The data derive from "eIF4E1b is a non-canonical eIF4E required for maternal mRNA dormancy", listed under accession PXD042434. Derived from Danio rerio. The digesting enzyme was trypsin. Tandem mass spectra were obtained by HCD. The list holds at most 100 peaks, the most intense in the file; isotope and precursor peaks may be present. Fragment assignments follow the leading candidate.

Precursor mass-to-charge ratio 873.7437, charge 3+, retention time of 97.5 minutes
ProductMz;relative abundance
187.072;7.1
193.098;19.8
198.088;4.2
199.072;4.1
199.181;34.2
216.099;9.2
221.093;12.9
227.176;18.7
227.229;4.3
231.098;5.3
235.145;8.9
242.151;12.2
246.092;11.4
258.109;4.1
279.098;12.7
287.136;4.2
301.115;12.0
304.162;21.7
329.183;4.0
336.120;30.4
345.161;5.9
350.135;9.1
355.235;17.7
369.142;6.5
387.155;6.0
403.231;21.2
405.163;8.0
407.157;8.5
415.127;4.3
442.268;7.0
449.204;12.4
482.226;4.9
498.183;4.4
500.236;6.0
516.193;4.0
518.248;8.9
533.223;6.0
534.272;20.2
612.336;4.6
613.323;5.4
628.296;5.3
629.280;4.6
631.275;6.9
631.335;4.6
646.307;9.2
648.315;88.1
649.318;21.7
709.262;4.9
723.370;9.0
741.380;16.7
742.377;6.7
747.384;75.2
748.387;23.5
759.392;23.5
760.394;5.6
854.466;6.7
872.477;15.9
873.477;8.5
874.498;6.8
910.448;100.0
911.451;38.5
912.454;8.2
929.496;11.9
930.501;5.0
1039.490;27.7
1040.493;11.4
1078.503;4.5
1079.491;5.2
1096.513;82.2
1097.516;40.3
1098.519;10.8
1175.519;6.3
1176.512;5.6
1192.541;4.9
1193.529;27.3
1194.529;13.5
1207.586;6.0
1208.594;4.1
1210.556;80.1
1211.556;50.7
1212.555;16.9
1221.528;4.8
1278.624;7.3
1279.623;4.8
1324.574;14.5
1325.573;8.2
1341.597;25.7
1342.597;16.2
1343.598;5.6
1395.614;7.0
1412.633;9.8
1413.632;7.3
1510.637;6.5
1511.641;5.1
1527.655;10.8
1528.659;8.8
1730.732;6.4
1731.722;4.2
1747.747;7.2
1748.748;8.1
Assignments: {"304.162": "y2 +ER", "403.231": "y3 +V", "534.272": "y4 +M", "648.315": "y5 +N", "747.384": "y6 +V", "910.448": "y7 +Y", "1039.490": "y8 +E", "1096.513": "y9 +G", "1210.556": "y10 +N", "1341.597": "y11 +M", "1412.633": "y12 +A", "1527.655": "y13 +D", "1747.747": "y15 +GY", "227.176": "b2 +IL", "355.235": "b3 +Q", "442.268": "b4 +S", "759.392": "b7 +STE", "929.496": "b9 +IG", "1207.586": "b11 +YD", "1278.624": "b12 +A", "287.136": "y2-NH3", "1078.503": "y9-H2O", "1079.491": "y9-NH3", "1192.541": "y10-H2O", "1193.529": "y10-NH3", "1324.574": "y11-NH3", "1395.614": "y12-NH3", "1510.637": "y13-NH3", "1730.732": "y15-NH3", "612.336": "b6-H2O", "613.323": "b6-NH3", "741.380": "b7-H2O", "854.466": "b8-H2O", "199.181": "a2", "187.072": "DA internal", "193.098": "GY-CO internal", "198.088": "QS-H2O internal", "216.099": "QS internal", "221.093": "GY internal", "231.098": "TE internal", "242.151": "LQ internal", "246.092": "MN internal", "279.098": "YD internal", "301.115": "NGE internal", "329.183": "LQS internal", "336.120": "GYD internal", "345.161": "VNM internal", "350.135": "YDA internal", "405.163": "SSTE internal", "407.157": "GYDA internal", "449.204": "IGYD internal", "649.318": "y5 13C", "742.377": "b7-H2O 13C", "748.387": "y6 13C", "760.394": "b7 13C", "911.451": "y7 13C", "912.454": "y7 13C2", "930.501": "b9 13C", "1040.493": "y8 13C", "1097.516": "y9 13C", "1098.519": "y9 13C2", "1194.529": "y10-NH3 13C", "1208.594": "b11 13C", "1211.556": "y10 13C", "1212.555": "y10 13C2", "1279.623": "b12 13C", "1325.573": "y11-NH3 13C", "1342.597": "y11 13C", "1343.598": "y11 13C2", "1413.632": "y12 13C", "1511.641": "y13-NH3 13C", "1528.659": "y13 13C", "1731.722": "y15-NH3 13C", "1748.748": "y15 13C"}
Match: ILQSSTEIGYDAMNGEYVNMVER (confidence 0.99)
Modifications: none
Molecular formula: C111H175N29O40S2
Theoretical neutral mass: 2618.1993 Da
Backbone bonds with an ion: 18 of 22
Protein match: 60 kDa heat shock protein, mitochondrial (hspd1, Q803B0)
Protein positions: 494-516
Species: Danio rerio
Stretches of unproven order: S5-E7, E22-R23